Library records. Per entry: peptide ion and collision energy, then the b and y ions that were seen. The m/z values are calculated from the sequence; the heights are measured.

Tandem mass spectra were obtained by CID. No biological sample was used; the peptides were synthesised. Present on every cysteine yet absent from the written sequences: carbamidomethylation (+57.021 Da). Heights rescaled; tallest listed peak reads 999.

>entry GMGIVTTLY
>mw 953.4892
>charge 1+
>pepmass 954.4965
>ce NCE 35
295.1652 | 17 (y(2))
359.1747 | 30 (b(4))
396.2129 | 17 (y(3))
458.2432 | 104 (b(5))
497.2606 | 68 (y(4))
559.2908 | 105 (b(6))
596.3290 | 61 (y(5))
660.3385 | 239 (b(7))
709.4131 | 24 (y(6))
766.4345 | 15 (y(7))
773.4226 | 999 (b(8))
897.4750 | 1 (y(8))

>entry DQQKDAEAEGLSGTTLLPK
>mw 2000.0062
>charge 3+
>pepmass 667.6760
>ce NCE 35
244.0928 | 149 (b(2))
244.1656 | 149 (y(2))
250.6268 | 5 (b(4) 2+)
286.1943 | 9 (y(5) 2+)
308.1403 | 1 (b(5) 2+)
357.2496 | 74 (y(3))
365.2289 | 5 (y(7) 2+)
372.1514 | 8 (b(3))
408.1801 | 19 (b(7) 2+)
443.6987 | 20 (b(8) 2+)
465.2870 | 2 (y(9) 2+)
470.3337 | 46 (y(4))
493.7977 | 16 (y(10) 2+)
500.2463 | 22 (b(4))
508.2200 | 62 (b(9) 2+)
536.7307 | 106 (b(10) 2+)
558.3190 | 26 (y(11) 2+)
571.3813 | 61 (y(5))
593.2728 | 234 (b(11) 2+)
615.2733 | 34 (b(5))
636.7888 | 346 (b(12) 2+)
658.3588 | 460 (y(13) 2+)
672.4291 | 8 (y(6))
686.3104 | 19 (b(6))
693.8774 | 15 (y(14) 2+)
715.8234 | 65 (b(14) 2+)
729.4505 | 204 (y(7))
766.3472 | 44 (b(15) 2+)
815.3530 | 71 (b(7))
815.4384 | 71 (y(16) 2+)
816.4825 | 148 (y(8))
822.8892 | 238 (b(16) 2+)
879.4312 | 999 (b(17) 2+)
879.4677 | 999 (y(17) 2+)
886.3901 | 18 (b(8))
927.9576 | 16 (b(18) 2+)
929.5666 | 16 (y(9))
943.4969 | 14 (y(18) 2+)
986.5881 | 22 (y(10))
1015.4327 | 27 (b(9))
1072.4541 | 15 (b(10))
1115.6306 | 2 (y(11))
1185.5382 | 2 (b(11))
1186.6677 | 11 (y(12))
1272.5702 | 2 (b(12))
1386.7474 | 4 (y(14))

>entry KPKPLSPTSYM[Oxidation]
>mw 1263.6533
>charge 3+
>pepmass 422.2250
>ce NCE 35
166.0532 | 257 (y(1))
226.1550 | 24 (b(2))
326.2130 | 19 (b(6) 2+)
329.1166 | 56 (y(2))
374.7394 | 9 (b(7) 2+)
416.1486 | 197 (y(3))
425.2633 | 6 (b(8) 2+)
451.3027 | 9 (b(4))
468.7793 | 91 (b(9) 2+)
517.1963 | 8 (y(4))
550.3110 | 999 (b(10) 2+)
564.3868 | 10 (b(5))
568.7864 | 27 (y(10) 2+)
614.2490 | 15 (y(5))
651.4188 | 12 (b(6))
701.2811 | 3 (y(6))
748.4716 | 1 (b(7))
814.3651 | 2 (y(7))
849.5193 | 3 (b(8))
911.4179 | 1 (y(8))
936.5513 | 4 (b(9))
1039.5128 | 1 (y(9))
1099.6146 | 2 (b(10))

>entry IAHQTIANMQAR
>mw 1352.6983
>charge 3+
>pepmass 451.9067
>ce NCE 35
175.1190 | 76 (y(1))
185.1284 | 23 (b(2))
187.6110 | 29 (y(3) 2+)
225.6266 | 6 (b(4) 2+)
246.1561 | 329 (y(2))
253.1312 | 108 (y(4) 2+)
276.1505 | 83 (b(5) 2+)
310.1527 | 663 (y(5) 2+)
322.1874 | 54 (b(3))
332.6925 | 607 (b(6) 2+)
345.6712 | 510 (y(6) 2+)
368.2110 | 310 (b(7) 2+)
374.2146 | 928 (y(3))
402.2133 | 47 (y(7) 2+)
425.2325 | 244 (b(8) 2+)
452.7371 | 1 (y(8) 2+)
490.7527 | 448 (b(9) 2+)
505.2551 | 650 (y(4))
516.7664 | 41 (y(9) 2+)
551.2936 | 351 (b(5))
554.7820 | 108 (b(10) 2+)
585.2958 | 54 (y(10) 2+)
590.3006 | 71 (b(11) 2+)
619.2980 | 999 (y(5))
664.3777 | 456 (b(6))
690.3351 | 837 (y(6))
735.4148 | 315 (b(7))
803.4193 | 11 (y(7))
849.4577 | 140 (b(8))
904.4669 | 1 (y(8))
980.4982 | 14 (b(9))

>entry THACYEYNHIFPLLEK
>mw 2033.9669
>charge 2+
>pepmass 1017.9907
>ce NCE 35
310.1510 | 58 (b(3))
389.2395 | 101 (y(3))
470.1816 | 56 (b(4))
502.3235 | 32 (y(4))
520.2006 | 42 (b(8) 2+)
588.7300 | 36 (b(9) 2+)
599.3763 | 717 (y(5))
633.2449 | 93 (b(5))
645.2720 | 41 (b(10) 2+)
701.8719 | 32 (y(11) 2+)
718.8062 | 81 (b(11) 2+)
746.4447 | 598 (y(6))
762.2875 | 219 (b(6))
767.3326 | 39 (b(12) 2+)
783.4036 | 20 (y(12) 2+)
823.8746 | 264 (b(13) 2+)
859.5287 | 112 (y(7))
863.4189 | 114 (y(13) 2+)
880.4167 | 330 (b(14) 2+)
898.9374 | 829 (y(14) 2+)
925.3509 | 145 (b(7))
944.9380 | 500 (b(15) 2+)
967.4669 | 134 (y(15) 2+)
996.5877 | 335 (y(8))
1039.3938 | 98 (b(8))
1110.6306 | 181 (y(9))
1176.4528 | 199 (b(9))
1273.6940 | 267 (y(10))
1289.5367 | 542 (b(10))
1402.7366 | 174 (y(11))
1436.6052 | 999 (b(11))
1533.6580 | 15 (b(12))
1565.7998 | 122 (y(12))
1646.7421 | 101 (b(13))
1725.8304 | 97 (y(13))
1759.8260 | 76 (b(14))
1796.8677 | 127 (y(14))
1888.8687 | 5 (b(15))

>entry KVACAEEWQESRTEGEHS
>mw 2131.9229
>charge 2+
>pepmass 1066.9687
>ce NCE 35
299.2078 | 8 (b(3))
372.1514 | 50 (y(3))
429.1729 | 46 (y(4))
459.2384 | 29 (b(4))
516.2231 | 20 (y(9) 2+)
530.2755 | 6 (b(5))
558.2155 | 12 (y(5))
580.2523 | 60 (y(10) 2+)
616.2742 | 25 (b(10) 2+)
659.2631 | 161 (y(6))
659.3181 | 161 (b(6))
659.7902 | 161 (b(11) 2+)
673.2920 | 17 (y(11) 2+)
788.3607 | 57 (b(7))
788.3646 | 57 (b(13) 2+)
802.3346 | 40 (y(13) 2+)
815.3642 | 20 (y(7))
902.3962 | 275 (y(8))
917.8685 | 98 (y(15) 2+)
945.9180 | 228 (b(16) 2+)
953.3870 | 236 (y(16) 2+)
974.4400 | 116 (b(8))
1002.9213 | 250 (y(17) 2+)
1014.4474 | 999 (b(17) 2+)
1031.4388 | 425 (y(9))
1102.4987 | 120 (b(9))
1159.4974 | 92 (y(10))
1231.5413 | 42 (b(10))
1318.5732 | 67 (b(11))
1345.5768 | 250 (y(11))
1474.6194 | 245 (y(12))
1474.6743 | 245 (b(12))
1603.6619 | 54 (y(13))
1674.6990 | 47 (y(14))
1704.7646 | 107 (b(14))
1834.7297 | 38 (y(15))
1890.8286 | 151 (b(16))

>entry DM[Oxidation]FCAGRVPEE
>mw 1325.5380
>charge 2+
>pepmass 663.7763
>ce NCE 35
263.0696 | 37 (b(2))
277.1030 | 12 (y(2))
315.1663 | 1 (y(5) 2+)
374.1558 | 600 (y(3))
379.1956 | 2 (y(7) 2+)
410.1380 | 34 (b(3))
427.6678 | 16 (b(7) 2+)
459.2109 | 4 (y(8) 2+)
473.2242 | 133 (y(4))
477.2020 | 16 (b(8) 2+)
525.7284 | 52 (b(9) 2+)
532.7451 | 21 (y(9) 2+)
570.1687 | 40 (b(4))
590.2497 | 284 (b(10) 2+)
606.2628 | 17 (y(10) 2+)
629.3253 | 36 (y(5))
641.2058 | 70 (b(5))
686.3468 | 152 (y(6))
698.2272 | 19 (b(6))
757.3839 | 104 (y(7))
854.3284 | 172 (b(7))
917.4146 | 85 (y(8))
953.3968 | 999 (b(8))
1050.4496 | 7 (b(9))
1064.4829 | 93 (y(9))
1179.4922 | 13 (b(10))
1211.5183 | 1 (y(10))